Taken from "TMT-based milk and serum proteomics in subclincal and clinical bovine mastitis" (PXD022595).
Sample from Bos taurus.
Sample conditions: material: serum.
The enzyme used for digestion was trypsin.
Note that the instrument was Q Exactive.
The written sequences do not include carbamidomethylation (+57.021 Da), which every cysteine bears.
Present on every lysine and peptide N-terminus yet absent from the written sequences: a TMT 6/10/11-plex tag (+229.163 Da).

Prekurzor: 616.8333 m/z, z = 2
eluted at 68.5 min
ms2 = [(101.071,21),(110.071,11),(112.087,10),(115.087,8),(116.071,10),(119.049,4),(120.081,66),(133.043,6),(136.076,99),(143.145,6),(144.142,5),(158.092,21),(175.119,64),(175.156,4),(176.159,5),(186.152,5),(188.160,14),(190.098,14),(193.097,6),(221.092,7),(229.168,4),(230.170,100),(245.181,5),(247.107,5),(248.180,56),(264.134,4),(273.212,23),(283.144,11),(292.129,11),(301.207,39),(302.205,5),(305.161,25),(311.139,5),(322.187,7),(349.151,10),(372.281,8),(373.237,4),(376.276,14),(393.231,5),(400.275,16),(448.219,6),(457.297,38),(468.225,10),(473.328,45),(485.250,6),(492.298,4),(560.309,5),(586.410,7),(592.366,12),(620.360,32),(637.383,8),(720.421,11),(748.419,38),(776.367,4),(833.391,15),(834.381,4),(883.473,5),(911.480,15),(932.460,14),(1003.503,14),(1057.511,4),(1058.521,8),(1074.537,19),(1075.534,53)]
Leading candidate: AVGYQYFR
How sure: 0.99
Alternative assignments: none
Modifications: only the fixed ones; Formula: C56[13C]4H86N13[15N]O14; Mass error: -2.6 ppm; Backbone bonds with an ion: 7 of 7; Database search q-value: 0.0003; Taxon: Bos taurus; Precursor neutral mass: 1231.652 Da; Residues the ladder does not order: none
Identified fragments:
m/z 230.170: intact tag
m/z 136.076: Imm-Y
m/z 120.081: Imm-F
m/z 175.119: y1
m/z 301.207: b1
m/z 748.419: b5
m/z 457.297: b3
m/z 620.360: b4
m/z 305.161: y2-NH3
m/z 273.212: a1
m/z 101.071: Imm-Q
m/z 158.092: y1-NH3
m/z 400.275: b2
m/z 911.480: b6
m/z 833.391: y6
m/z 932.460: y7
m/z 592.366: a4
m/z 283.144: YF-CO internal
m/z 720.421: a5
m/z 292.129: YQ internal
m/z 349.151: GYQ internal
m/z 112.087: Imm-R-NH3
m/z 468.225: y3-NH3
m/z 372.281: a2
m/z 322.187: y2
m/z 221.092: GY internal
m/z 485.250: y3
m/z 193.097: GY-CO internal
m/z 448.219: VGYQ internal
m/z 311.139: YF internal
m/z 264.134: YQ-CO internal
m/z 776.367: y5